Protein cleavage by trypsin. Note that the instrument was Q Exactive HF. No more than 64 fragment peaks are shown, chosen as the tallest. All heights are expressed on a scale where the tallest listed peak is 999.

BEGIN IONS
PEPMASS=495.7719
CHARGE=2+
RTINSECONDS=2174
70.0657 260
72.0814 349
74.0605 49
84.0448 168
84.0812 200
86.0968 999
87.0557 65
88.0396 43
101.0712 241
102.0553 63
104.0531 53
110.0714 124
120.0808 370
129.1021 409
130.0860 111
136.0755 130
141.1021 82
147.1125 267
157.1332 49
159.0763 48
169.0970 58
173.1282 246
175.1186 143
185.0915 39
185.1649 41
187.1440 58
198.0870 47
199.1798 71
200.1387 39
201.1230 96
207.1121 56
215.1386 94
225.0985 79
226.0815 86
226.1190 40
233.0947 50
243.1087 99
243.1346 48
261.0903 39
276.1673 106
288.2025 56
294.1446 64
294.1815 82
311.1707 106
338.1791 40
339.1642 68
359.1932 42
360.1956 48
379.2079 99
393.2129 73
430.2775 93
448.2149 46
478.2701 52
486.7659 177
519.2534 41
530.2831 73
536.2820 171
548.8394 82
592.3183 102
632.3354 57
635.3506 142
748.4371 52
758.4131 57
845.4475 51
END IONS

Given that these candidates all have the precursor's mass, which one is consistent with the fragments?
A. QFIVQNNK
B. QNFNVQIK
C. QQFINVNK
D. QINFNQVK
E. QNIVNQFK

It's E: QNIVNQFK. b and y ions that find a matching peak: 1 for A, 3 for B, 2 for C, 2 for D and 6 for E.

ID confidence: firm
Ions assigned:
| m/z | ion |
|---|---|
| 147.1125 | y1 |
| 294.1815 | y2 |
| 536.2820 | y4 |
| 635.3506 | y5 |
| 748.4371 | y6 |
| 243.1087 | b2 |
| 129.1021 | y1-H2O |
| 130.0860 | y1-NH3 |
| 519.2534 | y4-NH3 |
| 845.4475 | y7-NH3 |
| 225.0985 | b2-H2O |
| 226.0815 | b2-NH3 |
| 338.1791 | b3-H2O |
| 339.1642 | b3-NH3 |
| 101.0712 | a1 |
| 486.7659 | prec-H2O++ |
| 72.0814 | immonium V |
| 84.0448 | immonium Q-NH3 |
| 84.0812 | immonium K-NH3 |
| 86.0968 | immonium L/I |
| 87.0557 | immonium N |
| 120.0808 | immonium F |